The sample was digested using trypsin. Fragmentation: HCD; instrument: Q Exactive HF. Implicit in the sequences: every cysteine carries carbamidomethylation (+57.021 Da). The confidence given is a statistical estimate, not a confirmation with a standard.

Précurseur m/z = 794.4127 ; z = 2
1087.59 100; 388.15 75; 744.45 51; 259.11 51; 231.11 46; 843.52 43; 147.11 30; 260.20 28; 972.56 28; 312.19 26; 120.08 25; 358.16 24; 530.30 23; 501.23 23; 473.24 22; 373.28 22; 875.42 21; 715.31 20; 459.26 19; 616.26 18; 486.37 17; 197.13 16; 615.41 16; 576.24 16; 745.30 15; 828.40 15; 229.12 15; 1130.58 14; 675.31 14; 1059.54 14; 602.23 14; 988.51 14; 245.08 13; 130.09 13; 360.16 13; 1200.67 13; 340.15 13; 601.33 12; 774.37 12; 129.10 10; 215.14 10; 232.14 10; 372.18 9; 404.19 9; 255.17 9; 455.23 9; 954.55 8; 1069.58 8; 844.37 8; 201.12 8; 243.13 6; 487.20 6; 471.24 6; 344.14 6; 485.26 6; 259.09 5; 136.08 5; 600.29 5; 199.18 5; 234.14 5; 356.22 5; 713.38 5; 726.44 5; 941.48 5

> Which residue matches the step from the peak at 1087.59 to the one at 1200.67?
Subtraction gives 113.08, which matches the residue mass of leucine or isoleucine (L/I) (113.08).

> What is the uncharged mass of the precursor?
Applying (m/z − 1.00728) × 2 yields 1586.811 Da.

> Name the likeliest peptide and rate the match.
(pyro)-QFEIDEVEELLLK [99%]

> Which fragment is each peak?
120.08 = imm(F) | 129.10 = y(1)-H2O | 130.09 = y(1)-NH3 | 147.11 = y(1) | 201.12 = int ID-CO | 215.14 = int EI-CO | 229.12 = int ID | 231.11 = a(2) | 243.13 = int EI | 245.08 = int DE | 259.09 = int EE | 259.11 = b(2) | 260.20 = y(2) | 340.15 = int EID-H2O | 344.14 = int DEV | 356.22 = int ELL | 358.16 = int EID | 360.16 = a(3) | 372.18 = int EEL | 373.28 = y(3) | 388.15 = b(3) | 471.24 = int VEEL | 473.24 = a(4) | 485.26 = int EELL | 486.37 = y(4) | 487.20 = int EIDE | 501.23 = b(4) | 615.41 = y(5) | 616.26 = b(5) | 726.44 = y(6)-H2O | 744.45 = y(6) | 745.30 = b(6) | 843.52 = y(7) | 844.37 = b(7) | 954.55 = y(8)-H2O | 972.56 = y(8) | 1069.58 = y(9)-H2O | 1087.59 = y(9) | 1200.67 = y(10)